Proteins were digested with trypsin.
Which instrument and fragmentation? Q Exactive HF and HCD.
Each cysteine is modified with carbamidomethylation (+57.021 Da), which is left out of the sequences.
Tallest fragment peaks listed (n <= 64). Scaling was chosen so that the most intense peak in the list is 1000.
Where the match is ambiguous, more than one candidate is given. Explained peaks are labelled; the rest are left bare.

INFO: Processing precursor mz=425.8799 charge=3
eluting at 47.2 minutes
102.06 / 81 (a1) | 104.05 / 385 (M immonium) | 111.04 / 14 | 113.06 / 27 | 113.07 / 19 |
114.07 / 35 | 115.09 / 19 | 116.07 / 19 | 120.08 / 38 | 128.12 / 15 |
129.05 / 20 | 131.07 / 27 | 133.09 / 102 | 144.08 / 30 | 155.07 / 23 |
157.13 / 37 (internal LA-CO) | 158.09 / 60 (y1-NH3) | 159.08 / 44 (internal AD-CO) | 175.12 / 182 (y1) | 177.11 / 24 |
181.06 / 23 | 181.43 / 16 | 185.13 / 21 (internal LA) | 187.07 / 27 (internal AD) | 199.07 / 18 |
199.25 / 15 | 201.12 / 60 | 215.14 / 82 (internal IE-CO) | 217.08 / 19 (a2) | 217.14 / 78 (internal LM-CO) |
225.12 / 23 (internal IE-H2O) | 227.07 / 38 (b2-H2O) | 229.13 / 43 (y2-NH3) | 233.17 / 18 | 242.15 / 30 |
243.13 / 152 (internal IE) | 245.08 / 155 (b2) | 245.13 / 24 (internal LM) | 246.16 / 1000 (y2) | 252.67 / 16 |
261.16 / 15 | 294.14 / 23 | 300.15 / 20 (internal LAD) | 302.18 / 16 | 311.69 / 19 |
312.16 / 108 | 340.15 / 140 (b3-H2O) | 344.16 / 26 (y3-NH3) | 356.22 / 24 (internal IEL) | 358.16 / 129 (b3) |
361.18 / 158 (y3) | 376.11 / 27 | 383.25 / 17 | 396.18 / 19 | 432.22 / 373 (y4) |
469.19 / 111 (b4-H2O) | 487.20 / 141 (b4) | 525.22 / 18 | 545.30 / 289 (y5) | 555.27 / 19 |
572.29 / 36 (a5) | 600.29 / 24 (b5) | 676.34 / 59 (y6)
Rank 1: EDIELMLADAR [high, 99%]
Explained intensity: 82%; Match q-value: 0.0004; Residues the ladder does not order: E1-D2